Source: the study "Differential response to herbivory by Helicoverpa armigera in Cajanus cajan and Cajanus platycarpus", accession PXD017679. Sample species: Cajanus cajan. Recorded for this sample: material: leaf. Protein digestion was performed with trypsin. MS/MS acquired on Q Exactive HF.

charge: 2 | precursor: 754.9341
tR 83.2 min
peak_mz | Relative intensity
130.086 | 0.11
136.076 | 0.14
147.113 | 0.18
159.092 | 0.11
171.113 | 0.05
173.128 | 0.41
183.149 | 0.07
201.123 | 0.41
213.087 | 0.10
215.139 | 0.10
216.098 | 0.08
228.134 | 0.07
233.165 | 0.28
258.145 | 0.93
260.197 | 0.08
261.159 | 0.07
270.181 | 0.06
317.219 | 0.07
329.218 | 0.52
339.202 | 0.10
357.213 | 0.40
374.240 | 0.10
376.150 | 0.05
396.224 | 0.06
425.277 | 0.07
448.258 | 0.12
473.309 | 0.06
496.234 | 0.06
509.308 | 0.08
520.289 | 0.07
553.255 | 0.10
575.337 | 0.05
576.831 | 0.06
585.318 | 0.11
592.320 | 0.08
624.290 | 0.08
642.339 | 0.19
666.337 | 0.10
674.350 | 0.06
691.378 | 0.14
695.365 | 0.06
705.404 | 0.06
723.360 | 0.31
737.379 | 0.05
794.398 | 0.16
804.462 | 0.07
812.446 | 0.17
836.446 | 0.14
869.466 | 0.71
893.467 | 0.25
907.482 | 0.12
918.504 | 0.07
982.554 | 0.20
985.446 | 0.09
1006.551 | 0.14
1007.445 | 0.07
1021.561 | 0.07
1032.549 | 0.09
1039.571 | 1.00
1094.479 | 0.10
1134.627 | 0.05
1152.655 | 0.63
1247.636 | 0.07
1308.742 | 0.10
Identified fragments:
147.11 y1 +K
317.22 y3 +AV
448.26 y4 +M
585.32 y5 +H
642.34 y6 +G
812.45 y8 +GL
869.47 y9 +G
982.55 y10 +L
1039.57 y11 +G
520.29 y11++
1152.66 y12 +I
576.83 y12++
1308.74 y14 +GV
201.12 b2 +SL
258.15 b3 +G
357.21 b4 +V
130.09 y1-NH3
339.20 b4-H2O
509.31 b6-H2O
173.13 a2
329.22 a4
171.11 internal LG
228.13 internal GLG
270.18 internal LGV
Best hit: SLGVIGLGGLGHMAVK
Conf.: 0.99
Modified residues: none
Molecular formula: C67H117N19O18S
Matched intensity: 63%
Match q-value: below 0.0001
Order taken from the database: S1-L2, G9-L10, A14-V15